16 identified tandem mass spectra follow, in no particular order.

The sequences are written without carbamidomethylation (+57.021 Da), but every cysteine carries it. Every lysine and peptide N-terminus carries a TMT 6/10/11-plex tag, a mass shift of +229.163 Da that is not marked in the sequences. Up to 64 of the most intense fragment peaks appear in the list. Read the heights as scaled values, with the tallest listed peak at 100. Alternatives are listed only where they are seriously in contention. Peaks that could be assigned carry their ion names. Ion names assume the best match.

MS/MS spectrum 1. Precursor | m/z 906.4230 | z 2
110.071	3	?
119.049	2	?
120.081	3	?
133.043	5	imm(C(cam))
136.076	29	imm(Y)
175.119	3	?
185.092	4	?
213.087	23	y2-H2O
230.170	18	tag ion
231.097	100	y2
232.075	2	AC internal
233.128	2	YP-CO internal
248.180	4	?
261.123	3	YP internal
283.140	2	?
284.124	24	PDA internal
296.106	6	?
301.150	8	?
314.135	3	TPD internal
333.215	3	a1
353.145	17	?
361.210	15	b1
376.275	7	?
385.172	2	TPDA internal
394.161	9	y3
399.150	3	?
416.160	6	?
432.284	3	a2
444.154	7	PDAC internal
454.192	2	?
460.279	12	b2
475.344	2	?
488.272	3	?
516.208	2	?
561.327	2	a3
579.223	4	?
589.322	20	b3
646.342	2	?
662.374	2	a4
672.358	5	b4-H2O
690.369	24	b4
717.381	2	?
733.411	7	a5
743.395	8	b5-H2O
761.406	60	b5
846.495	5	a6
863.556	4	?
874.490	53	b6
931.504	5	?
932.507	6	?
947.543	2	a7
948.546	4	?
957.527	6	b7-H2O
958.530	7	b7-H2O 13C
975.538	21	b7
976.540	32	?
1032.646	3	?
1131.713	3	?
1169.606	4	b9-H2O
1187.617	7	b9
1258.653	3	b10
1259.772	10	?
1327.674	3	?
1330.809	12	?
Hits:
1. MVETALTPDACYPD, probability 99%
Calculated mass: 1810.8320 Da
Organism: Homo sapiens

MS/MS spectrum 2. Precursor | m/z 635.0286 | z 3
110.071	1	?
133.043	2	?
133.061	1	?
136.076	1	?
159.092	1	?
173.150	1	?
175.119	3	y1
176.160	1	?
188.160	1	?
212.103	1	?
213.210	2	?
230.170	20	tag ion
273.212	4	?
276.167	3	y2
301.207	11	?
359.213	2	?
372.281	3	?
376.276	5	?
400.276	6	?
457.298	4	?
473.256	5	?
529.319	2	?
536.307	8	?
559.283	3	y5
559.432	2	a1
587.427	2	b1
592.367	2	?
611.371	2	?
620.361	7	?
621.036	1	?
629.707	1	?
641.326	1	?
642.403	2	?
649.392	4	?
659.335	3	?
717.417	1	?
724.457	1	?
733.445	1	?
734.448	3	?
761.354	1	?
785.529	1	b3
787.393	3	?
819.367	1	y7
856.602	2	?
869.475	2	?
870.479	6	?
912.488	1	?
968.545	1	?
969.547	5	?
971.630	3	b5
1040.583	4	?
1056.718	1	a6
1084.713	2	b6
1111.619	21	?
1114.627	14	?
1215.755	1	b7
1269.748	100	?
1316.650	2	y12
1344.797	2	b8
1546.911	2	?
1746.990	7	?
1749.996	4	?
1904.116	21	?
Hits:
1. KPTVSIMEPGETR, probability 90%
Calculated mass: 1902.0650 Da
Organism: Homo sapiens

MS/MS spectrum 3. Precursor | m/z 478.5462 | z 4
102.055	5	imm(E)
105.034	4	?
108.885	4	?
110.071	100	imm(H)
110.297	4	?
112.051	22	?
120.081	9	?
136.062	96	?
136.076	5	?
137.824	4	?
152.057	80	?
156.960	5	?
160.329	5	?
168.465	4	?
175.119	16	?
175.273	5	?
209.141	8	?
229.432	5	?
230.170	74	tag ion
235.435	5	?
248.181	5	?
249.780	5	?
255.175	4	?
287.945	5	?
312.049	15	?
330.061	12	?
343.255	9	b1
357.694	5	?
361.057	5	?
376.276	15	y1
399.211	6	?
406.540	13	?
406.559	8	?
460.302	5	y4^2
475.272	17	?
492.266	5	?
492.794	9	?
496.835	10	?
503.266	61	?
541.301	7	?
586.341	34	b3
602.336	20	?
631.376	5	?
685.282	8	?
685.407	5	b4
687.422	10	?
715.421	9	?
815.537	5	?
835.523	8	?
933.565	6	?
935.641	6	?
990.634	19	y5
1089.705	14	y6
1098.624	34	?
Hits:
1. LQDVHVAEGKK, probability 99%
Calculated mass: 1910.1558 Da
Organism: Homo sapiens

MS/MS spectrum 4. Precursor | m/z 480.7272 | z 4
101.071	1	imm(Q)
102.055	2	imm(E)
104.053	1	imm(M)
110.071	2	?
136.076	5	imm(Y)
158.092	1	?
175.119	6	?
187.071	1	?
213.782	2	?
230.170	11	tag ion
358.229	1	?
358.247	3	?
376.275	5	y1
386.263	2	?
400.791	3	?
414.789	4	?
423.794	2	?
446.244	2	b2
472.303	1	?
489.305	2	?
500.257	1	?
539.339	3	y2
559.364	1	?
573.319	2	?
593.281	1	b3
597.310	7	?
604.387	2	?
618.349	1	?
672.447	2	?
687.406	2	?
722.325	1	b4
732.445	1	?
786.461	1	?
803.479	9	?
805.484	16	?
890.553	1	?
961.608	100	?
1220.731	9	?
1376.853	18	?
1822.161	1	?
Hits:
1. SEM[Oxidation]ECQNQEYK, probability 90%
Calculated mass: 1918.8807 Da
Organism: Homo sapiens

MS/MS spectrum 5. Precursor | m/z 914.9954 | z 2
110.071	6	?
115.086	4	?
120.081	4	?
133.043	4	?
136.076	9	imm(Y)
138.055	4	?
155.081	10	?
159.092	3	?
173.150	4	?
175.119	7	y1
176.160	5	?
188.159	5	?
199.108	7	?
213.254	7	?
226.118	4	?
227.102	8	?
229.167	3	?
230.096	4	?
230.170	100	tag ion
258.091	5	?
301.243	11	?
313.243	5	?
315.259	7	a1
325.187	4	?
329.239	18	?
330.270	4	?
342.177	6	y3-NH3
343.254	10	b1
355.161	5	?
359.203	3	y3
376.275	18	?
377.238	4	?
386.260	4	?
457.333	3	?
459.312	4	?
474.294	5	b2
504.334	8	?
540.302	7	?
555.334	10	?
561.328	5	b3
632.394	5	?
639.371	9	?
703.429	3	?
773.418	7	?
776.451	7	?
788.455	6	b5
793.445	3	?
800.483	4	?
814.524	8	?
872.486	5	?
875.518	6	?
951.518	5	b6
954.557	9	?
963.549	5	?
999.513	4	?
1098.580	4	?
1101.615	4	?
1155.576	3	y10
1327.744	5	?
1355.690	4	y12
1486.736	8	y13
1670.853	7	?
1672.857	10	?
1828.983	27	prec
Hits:
1. LMSINYLGSVYPSR, probability 99%
Calculated mass: 1827.9756 Da
Organism: Homo sapiens

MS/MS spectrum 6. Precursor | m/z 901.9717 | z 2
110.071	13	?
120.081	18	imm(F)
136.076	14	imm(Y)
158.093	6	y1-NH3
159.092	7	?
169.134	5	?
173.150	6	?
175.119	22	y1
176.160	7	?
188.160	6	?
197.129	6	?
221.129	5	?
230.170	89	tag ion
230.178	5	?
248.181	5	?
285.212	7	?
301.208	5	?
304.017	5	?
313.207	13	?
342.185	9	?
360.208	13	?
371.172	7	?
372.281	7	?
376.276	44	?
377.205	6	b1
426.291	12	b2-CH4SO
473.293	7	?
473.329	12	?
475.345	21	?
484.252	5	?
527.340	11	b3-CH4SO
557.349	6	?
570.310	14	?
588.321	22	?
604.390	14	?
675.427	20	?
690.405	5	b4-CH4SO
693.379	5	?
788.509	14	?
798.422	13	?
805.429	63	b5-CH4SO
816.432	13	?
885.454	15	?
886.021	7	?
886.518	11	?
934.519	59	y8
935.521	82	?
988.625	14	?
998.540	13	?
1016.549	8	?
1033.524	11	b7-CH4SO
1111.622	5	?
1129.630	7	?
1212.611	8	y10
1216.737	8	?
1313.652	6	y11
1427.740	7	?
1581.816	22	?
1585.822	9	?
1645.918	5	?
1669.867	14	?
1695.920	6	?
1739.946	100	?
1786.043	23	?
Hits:
1. M[Oxidation]LTYDPMLLFTGR, probability 90%
Calculated mass: 1801.9310 Da
Organism: Homo sapiens

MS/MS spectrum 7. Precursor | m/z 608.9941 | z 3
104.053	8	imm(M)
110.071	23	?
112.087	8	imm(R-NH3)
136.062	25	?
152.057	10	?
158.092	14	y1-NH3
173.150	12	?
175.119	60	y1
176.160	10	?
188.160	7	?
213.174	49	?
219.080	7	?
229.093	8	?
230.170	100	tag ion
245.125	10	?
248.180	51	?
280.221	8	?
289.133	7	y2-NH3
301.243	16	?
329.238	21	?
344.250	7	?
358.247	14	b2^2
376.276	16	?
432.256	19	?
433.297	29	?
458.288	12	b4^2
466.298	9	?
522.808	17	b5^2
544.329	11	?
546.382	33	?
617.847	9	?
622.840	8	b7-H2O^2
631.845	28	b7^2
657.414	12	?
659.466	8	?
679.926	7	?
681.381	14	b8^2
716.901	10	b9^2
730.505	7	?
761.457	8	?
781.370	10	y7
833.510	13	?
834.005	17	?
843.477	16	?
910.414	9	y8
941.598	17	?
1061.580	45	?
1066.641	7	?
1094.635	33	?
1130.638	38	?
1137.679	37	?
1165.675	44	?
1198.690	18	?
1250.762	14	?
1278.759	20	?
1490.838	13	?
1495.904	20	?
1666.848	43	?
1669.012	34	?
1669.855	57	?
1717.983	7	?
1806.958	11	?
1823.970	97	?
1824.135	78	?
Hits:
1. KQAEESMVASMR, probability 90%
Calculated mass: 1823.9639 Da
Organism: Homo sapiens

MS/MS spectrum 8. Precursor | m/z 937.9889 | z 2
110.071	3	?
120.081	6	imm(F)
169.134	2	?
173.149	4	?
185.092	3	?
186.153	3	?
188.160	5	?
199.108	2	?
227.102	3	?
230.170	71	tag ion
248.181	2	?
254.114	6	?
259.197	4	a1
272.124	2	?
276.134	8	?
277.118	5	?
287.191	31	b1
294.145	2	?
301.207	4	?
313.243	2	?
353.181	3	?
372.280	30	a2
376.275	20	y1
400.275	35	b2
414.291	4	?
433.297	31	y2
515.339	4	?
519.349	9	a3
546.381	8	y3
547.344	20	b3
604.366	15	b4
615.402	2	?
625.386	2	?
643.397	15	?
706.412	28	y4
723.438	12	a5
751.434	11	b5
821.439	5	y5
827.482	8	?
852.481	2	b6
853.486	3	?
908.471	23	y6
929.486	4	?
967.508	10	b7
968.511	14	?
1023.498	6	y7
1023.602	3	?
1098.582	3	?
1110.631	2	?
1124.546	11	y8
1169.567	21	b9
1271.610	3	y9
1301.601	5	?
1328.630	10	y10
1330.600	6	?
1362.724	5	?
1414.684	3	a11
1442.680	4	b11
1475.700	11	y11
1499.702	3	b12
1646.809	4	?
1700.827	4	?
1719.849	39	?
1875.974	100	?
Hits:
1. GIFGFTDSDCIGK, probability 99%
Calculated mass: 1873.9650 Da
Organism: Homo sapiens

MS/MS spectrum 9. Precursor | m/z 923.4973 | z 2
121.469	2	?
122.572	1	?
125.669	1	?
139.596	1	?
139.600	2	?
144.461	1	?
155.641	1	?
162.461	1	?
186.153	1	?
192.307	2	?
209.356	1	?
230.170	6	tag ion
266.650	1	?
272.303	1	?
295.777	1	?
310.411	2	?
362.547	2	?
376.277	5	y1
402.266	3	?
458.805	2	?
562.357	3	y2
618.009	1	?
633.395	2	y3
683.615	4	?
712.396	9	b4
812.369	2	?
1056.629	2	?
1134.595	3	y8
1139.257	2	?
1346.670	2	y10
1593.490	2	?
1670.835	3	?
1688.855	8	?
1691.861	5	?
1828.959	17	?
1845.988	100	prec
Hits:
1. NRPDSGVEEAWK, probability 90%
Calculated mass: 1844.9787 Da
Organism: Homo sapiens

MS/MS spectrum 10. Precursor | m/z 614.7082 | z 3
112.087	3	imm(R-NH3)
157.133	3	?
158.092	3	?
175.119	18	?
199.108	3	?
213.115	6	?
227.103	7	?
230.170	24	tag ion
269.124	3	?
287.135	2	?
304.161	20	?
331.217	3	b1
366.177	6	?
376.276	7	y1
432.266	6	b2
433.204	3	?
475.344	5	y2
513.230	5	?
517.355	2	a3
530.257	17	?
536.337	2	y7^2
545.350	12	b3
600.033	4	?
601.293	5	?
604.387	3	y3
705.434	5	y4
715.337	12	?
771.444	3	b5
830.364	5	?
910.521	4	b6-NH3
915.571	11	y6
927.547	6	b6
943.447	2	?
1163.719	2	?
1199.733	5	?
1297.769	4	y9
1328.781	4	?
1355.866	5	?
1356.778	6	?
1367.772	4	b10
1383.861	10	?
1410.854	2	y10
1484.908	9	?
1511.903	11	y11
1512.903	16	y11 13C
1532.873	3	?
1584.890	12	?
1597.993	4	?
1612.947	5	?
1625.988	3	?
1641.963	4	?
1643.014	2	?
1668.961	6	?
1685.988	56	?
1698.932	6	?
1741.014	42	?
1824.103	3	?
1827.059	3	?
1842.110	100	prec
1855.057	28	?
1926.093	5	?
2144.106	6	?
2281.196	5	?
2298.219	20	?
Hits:
1. TTLPERPLTEVK, probability 90%
Calculated mass: 1841.1028 Da
Organism: Homo sapiens

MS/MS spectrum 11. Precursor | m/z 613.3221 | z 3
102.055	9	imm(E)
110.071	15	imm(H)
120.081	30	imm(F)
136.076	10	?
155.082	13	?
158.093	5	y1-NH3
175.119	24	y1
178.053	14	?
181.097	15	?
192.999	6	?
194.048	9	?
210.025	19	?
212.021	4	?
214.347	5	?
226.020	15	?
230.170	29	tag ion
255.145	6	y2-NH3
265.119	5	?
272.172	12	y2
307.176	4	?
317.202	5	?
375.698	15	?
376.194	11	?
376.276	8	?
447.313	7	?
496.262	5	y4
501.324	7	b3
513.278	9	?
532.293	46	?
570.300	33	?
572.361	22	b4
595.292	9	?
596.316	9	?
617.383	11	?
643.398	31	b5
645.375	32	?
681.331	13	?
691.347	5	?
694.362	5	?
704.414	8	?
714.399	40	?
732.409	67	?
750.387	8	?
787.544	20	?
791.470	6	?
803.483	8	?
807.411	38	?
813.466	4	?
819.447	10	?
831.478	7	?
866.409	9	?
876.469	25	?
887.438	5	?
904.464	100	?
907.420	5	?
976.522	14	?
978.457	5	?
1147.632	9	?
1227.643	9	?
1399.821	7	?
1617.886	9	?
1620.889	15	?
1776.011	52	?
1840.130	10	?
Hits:
1. ATVAAFAASEGHSHPR, probability 90%
Calculated mass: 1836.9434 Da

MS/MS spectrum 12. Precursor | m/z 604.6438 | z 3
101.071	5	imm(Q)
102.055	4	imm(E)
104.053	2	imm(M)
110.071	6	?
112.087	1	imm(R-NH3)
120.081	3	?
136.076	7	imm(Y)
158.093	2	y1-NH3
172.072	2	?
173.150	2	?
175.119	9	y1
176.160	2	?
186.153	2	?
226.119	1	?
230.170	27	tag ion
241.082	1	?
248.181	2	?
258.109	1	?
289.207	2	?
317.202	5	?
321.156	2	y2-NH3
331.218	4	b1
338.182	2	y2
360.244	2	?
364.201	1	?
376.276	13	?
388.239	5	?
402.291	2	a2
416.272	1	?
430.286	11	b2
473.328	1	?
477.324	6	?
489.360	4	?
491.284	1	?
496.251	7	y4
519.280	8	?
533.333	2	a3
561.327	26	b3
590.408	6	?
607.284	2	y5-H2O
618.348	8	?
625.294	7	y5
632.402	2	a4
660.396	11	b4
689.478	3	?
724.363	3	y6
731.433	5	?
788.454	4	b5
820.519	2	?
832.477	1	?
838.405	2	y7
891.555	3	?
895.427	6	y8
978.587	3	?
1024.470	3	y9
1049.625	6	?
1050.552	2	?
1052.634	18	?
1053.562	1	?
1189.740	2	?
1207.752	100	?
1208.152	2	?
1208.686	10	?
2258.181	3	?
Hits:
1. TVMVQEGNVESAYR, probability 99%
Calculated mass: 1810.9086 Da
Organism: Homo sapiens

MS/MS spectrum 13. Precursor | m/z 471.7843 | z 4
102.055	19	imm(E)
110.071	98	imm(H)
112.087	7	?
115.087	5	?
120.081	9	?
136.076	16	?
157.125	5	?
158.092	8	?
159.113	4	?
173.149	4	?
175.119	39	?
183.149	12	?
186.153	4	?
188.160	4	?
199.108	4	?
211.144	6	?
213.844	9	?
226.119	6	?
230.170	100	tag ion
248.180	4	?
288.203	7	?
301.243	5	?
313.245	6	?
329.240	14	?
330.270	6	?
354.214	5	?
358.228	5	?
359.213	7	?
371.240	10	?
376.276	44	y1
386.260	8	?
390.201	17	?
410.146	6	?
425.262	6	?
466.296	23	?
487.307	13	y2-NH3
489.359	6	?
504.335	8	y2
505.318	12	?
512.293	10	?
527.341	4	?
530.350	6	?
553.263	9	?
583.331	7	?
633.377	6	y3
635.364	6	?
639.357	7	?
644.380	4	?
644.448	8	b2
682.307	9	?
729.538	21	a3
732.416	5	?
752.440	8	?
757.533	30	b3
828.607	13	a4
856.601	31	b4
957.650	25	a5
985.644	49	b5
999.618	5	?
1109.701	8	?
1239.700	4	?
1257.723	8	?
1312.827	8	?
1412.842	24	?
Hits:
1. KGIVEHEEQK, probability 99%
Calculated mass: 1883.1085 Da
Organism: Homo sapiens

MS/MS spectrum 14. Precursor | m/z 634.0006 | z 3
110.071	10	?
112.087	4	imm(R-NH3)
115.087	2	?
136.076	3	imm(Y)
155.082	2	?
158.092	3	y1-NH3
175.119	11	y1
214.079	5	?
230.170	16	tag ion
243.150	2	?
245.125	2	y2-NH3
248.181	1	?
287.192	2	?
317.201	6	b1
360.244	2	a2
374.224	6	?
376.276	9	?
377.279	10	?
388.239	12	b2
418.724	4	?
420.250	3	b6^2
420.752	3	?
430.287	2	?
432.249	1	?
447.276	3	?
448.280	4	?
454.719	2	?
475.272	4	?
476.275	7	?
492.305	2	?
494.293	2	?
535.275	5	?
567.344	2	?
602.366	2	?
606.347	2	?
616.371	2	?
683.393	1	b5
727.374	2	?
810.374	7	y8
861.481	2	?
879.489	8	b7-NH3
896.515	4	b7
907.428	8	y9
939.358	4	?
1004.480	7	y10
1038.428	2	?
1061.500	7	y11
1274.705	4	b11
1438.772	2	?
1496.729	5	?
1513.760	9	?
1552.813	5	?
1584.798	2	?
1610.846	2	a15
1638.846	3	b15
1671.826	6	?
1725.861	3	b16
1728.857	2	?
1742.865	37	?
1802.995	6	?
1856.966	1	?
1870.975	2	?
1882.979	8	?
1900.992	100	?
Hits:
1. SAPPTRGPPPSYGGSSR, probability 99%
Calculated mass: 1898.9802 Da
Organism: Homo sapiens

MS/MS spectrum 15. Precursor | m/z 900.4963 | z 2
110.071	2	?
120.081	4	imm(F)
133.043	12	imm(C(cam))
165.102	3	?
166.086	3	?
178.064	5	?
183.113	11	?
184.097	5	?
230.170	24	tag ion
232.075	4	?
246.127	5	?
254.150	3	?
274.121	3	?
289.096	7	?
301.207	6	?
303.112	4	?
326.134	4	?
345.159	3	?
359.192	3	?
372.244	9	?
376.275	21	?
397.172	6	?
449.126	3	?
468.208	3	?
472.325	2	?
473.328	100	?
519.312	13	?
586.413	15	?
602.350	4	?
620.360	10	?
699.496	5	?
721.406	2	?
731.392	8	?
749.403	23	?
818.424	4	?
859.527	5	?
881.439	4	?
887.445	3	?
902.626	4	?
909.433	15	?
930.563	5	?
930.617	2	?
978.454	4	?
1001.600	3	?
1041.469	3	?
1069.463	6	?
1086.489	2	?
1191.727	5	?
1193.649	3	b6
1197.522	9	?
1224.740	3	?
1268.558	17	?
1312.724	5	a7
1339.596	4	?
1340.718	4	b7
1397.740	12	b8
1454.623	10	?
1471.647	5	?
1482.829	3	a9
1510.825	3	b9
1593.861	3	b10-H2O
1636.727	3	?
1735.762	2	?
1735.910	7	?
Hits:
1. NKFQCGFGLTIG, probability 90%
Calculated mass: 1798.9806 Da
Organism: Homo sapiens

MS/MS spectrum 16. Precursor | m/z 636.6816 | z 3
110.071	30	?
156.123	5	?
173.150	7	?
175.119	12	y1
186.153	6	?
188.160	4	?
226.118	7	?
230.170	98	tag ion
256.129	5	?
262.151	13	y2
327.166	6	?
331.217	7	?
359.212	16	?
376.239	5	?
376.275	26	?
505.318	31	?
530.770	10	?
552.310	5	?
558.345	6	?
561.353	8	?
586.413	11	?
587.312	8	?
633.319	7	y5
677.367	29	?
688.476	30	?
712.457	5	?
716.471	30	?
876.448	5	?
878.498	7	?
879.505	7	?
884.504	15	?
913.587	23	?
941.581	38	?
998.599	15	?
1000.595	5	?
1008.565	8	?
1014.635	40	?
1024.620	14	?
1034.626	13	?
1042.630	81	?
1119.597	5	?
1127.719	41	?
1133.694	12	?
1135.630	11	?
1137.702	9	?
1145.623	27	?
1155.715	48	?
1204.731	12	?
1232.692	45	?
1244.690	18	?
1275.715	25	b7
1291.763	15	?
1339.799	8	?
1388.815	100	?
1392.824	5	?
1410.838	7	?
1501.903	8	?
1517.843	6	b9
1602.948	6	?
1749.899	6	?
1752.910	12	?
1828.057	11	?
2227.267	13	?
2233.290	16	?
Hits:
1. KLMNTNDLEESR, probability 90%
Calculated mass: 1907.0188 Da
Organism: Homo sapiens

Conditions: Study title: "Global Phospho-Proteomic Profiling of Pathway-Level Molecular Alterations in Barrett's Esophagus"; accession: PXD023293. The biological source of the sample is Homo sapiens. Enzymatic digestion was performed using trypsin. Instrument | Q Exactive HF-X. Processing: isotope clusters collapsed and converted to charge 1; other peaks left as measured.